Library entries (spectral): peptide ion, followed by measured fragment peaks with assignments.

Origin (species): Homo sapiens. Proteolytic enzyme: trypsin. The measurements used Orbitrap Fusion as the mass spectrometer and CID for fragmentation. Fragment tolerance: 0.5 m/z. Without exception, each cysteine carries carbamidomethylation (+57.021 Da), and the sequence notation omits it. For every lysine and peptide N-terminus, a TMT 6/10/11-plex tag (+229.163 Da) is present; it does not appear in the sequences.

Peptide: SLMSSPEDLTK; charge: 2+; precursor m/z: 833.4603
BEGIN PEAKS
1. 376.3[21.4] = y1
2. 430.3[26.1] = b2
3. 477.4[17.8] = y2
4. 561.3[32.8] = b3
5. 590.4[100.0] = y3
6. 648.3[32.3] = b4
7. 671.5[16.8]
8. 705.5[29.2] = y4
9. 711.6[18.5]
10. 717.3[19.1] = b5-H2O
11. 725.3[27.1]
12. 735.4[41.4] = b5
13. 752.3[21.6]
14. 773.0[39.3]
15. 774.0[26.4]
16. 798.1[41.9]
17. 801.3[38.5]
18. 802.4[16.7]
19. 809.9[16.9]
20. 810.9[16.7]
21. 811.9[18.3]
22. 815.3[69.3]
23. 816.6[19.9]
24. 818.0[21.3]
25. 822.6[45.8]
26. 824.5[41.0] = precursor-H2O(2+)
27. 882.8[24.6]
28. 895.0[17.1]
29. 931.5[84.5] = y6
30. 948.7[36.3]
31. 961.2[17.4] = b7
32. 1002.7[23.8]
33. 1018.3[32.4] = y7
34. 1076.2[79.9] = b8
35. 1077.4[24.3] = b8 iso1
36. 1105.3[42.7] = y8
37. 1236.4[19.5] = y9
38. 1508.8[29.3]
39. 1509.8[18.8]
40. 1511.8[33.0]
END PEAKS
Estimated probability: 99%

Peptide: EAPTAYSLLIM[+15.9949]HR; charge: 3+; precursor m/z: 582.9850
BEGIN PEAKS
1. 373.2[15.2]
2. 374.3[18.9]
3. 376.3[35.0]
4. 430.1[36.4] = b2
5. 438.9[30.4]
6. 455.2[18.0]
7. 459.2[16.6] = y3
8. 463.3[65.5]
9. 464.3[19.2]
10. 466.3[32.4] = b7-H2O(2+)
11. 467.0[15.1]
12. 475.6[29.5] = b7(2+)
13. 508.6[31.5]
14. 518.8[29.6]
15. 523.1[30.2]
16. 556.0[53.7]
17. 561.8[100.0]
18. 563.1[26.8]
19. 565.3[34.4]
20. 569.5[80.6]
21. 571.3[37.8]
22. 572.3[75.7] = y4
23. 574.5[84.8]
24. 577.2[41.2] = precursor-H2O(3+)
25. 610.4[68.7]
26. 611.3[22.8]
27. 643.2[53.8]
28. 685.3[26.1] = y5
29. 686.5[32.4]
30. 699.3[36.7] = b5
31. 718.3[16.2] = b11(2+)
32. 794.9[21.5]
33. 795.8[29.3]
34. 796.6[24.0]
35. 797.3[21.0]
36. 871.3[46.6]
37. 872.4[21.6]
38. 931.2[16.3]
39. 1000.3[29.3]
40. 1001.5[23.5]
END PEAKS
Estimated probability: 99%

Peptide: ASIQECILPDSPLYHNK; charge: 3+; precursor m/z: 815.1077
BEGIN PEAKS
1. 376.3[17.4] = y1
2. 433.4[62.8]
3. 490.4[35.9] = y2
4. 501.1[35.7] = b3
5. 535.7[19.5]
6. 543.4[60.2]
7. 544.7[100.0]
8. 614.4[19.2]
9. 627.4[47.7] = y3
10. 628.3[19.2] = y3 iso1
11. 629.4[26.8] = b4
12. 650.7[86.9] = y9(2+)
13. 707.2[20.2] = y10(2+)
14. 727.7[28.6]
15. 758.3[17.7] = b5
16. 784.0[27.2]
17. 789.0[22.2]
18. 790.4[21.9] = y4
19. 800.9[23.9]
20. 806.6[19.2]
21. 827.3[15.7] = b13(2+)
22. 903.3[43.5] = y5
23. 918.3[26.5] = b6
24. 919.4[17.5] = b6 iso1
25. 969.5[17.5]
26. 978.0[16.3] = b15(2+)
27. 1000.3[23.4] = y6
28. 1001.4[15.7] = y6 iso1
29. 1031.3[32.0] = b7
30. 1032.4[21.2] = b7 iso1
31. 1087.6[65.6] = y7
32. 1144.4[74.2] = b8
33. 1145.6[78.3]
34. 1197.4[51.2]
35. 1202.4[17.5] = y8
36. 1299.5[51.8] = y9
37. 1300.5[46.9] = y9 iso1
38. 1301.6[26.6]
39. 1356.5[20.7] = b10
40. 1357.5[24.5]
END PEAKS
Estimated probability: 99%